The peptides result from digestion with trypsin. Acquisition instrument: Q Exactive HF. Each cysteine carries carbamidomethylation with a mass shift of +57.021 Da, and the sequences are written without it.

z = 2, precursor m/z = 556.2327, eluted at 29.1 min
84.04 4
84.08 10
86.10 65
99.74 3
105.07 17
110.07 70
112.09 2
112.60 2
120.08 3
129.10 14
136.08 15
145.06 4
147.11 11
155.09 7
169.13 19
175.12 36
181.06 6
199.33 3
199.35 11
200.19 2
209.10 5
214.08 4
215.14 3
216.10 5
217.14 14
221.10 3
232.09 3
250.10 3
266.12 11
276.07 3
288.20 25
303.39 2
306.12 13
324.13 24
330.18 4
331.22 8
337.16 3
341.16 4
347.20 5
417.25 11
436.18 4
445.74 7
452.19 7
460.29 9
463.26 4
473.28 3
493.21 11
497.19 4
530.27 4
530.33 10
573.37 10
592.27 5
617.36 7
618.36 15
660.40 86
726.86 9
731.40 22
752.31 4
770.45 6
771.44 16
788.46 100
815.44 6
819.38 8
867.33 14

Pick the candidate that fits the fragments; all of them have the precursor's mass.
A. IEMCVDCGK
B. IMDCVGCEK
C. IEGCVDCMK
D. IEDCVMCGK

Candidate B: IMDCVGCEK.

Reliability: near certain, 99%
Ions assigned:
| m/z | ion |
|---|---|
| 147.11 | y1 |
| 436.18 | y3 |
| 493.21 | y4 |
| 592.27 | y5 |
| 752.31 | y6 |
| 867.33 | y7 |
| 129.10 | y1-H2O |
| 217.14 | a2 |
| 84.04 | imm. E-H2O |
| 84.08 | imm. K-NH3 |
| 86.10 | imm. L/I |
Probably mixed in: SGSM[+15.9949]NSIELR [z=2] - b2 145.06, y1 175.12, b3 232.09, y2 288.20, y3 417.25, y4 530.33, y5 617.36, y6 731.40